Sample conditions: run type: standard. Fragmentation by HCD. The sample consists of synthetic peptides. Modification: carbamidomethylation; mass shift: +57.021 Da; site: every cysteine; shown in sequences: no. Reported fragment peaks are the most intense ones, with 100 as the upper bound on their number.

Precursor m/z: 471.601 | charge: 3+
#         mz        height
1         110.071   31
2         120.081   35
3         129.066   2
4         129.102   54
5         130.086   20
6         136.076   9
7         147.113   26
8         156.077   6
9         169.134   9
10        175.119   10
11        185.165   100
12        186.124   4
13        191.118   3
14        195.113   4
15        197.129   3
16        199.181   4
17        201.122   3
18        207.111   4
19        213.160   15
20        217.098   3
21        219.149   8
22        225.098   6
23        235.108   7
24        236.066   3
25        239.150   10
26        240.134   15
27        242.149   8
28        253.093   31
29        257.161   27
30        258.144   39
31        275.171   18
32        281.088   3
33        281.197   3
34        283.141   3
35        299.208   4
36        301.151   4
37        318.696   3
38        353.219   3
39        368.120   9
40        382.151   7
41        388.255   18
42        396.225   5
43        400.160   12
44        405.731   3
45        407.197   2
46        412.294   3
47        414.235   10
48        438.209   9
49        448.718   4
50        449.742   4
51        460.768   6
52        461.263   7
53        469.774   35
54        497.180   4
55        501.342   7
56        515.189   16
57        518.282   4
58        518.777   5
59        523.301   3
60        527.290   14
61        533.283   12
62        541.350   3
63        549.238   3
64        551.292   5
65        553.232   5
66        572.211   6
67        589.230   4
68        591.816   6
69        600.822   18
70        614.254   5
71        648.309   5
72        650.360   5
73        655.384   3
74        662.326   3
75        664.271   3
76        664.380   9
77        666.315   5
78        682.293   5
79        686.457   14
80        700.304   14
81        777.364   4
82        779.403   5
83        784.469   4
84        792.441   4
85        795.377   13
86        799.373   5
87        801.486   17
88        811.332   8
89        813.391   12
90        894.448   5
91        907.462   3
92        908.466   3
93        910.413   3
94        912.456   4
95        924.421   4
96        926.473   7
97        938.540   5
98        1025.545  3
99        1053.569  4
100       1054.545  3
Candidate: LVFDHDGKIIQK
Probability correct: 99%
Formula: C65H105N17O18; Calculated mass: 1411.7823 Da; Share of listed intensity explained: 67%; Bonds covered: 10 of 11
Ions assigned:
a2: 185.165
y1-H2O: 129.102
y2-NH3: 258.144
y8^2: 469.774
imm F: 120.081
internal DH: 253.093
imm H: 110.071
y2-H2O: 257.161
y1: 147.113
y1-NH3: 130.086
y2: 275.171
y3: 388.255
y10^2: 600.822
y7: 801.486
internal FDHD: 515.189
b2: 213.160
y9^2: 527.290
y6: 686.457
internal FDH: 400.160
internal DGKI: 414.235
internal DHD: 368.120
internal HDGK: 438.209
internal IQ: 242.149
y8-NH3^2: 461.263
y4: 501.342
y10-H2O^2: 591.816
internal DH-CO: 225.098
y8-H2O^2: 460.768
y9-NH3^2: 518.777
b8-H2O: 894.448
y11^2: 650.360
y8: 938.540
b8: 912.456
internal GK: 186.124
y9-H2O^2: 518.282
internal DGK: 301.151
internal GKI: 299.208
y9: 1053.569
internal GKII: 412.294
b9: 1025.545